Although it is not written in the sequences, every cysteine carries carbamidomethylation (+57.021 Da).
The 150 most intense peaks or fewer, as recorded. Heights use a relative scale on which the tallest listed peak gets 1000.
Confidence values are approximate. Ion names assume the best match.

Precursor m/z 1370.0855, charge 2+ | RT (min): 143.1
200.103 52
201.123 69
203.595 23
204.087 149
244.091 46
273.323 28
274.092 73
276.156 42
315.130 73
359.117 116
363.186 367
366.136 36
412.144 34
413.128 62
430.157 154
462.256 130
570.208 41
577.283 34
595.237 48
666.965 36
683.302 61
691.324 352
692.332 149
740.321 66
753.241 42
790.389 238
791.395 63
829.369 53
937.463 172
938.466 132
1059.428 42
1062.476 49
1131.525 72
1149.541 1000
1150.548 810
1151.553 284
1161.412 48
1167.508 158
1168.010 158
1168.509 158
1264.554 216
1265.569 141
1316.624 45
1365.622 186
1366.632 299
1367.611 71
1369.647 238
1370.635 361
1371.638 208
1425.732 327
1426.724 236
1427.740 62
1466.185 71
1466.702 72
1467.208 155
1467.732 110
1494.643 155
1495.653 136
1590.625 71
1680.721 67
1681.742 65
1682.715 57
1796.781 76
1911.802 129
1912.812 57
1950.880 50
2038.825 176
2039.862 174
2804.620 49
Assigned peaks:
y2 276.156
y3 363.186
y4 462.256
y5 577.283
y6 691.324
y7 790.389
y8 937.463
y10 1149.541
y11 1264.554
y12 1365.622
y12²⁺ 683.302
y13 1494.643
y14 1680.721
y18 2038.825
b2 201.123
b9 829.369
b11 1059.428
b15 1590.625
y10-H2O 1131.525
b8-H2O 740.321
internal AQ 200.103
internal QD 244.091
internal AQD 315.130
internal QDD 359.117
internal AQDD 430.157
y6 13C 692.332
y7 13C 791.395
y8 13C 938.466
y10 13C 1150.548
y10 13C2 1151.553
y12 13C 1366.632
y13 13C 1495.653
Best match: SIAQDDAGADDWETDPDFVNDVSEK
Posterior probability: 99%
Mods: none; Monoisotopic mass: 2738.1467 Da; Cleavages seen: 15 of 24; Neutral mass: 2738.156 Da; Order not fixed by the main ion series: S1-I2, A3-A7, G8-A9, P16-D17, E24-K25

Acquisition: Taxonomy: Homo sapiens. Recorded for this sample: material: peripheral blood mononuclear cell nuclear extract; treatment: none (nuclear proteome); extract: nuclear extract, FASP digest; method: label-free, SAX fractionation; fraction: SAX pH 3. Fragmentation technique: HCD.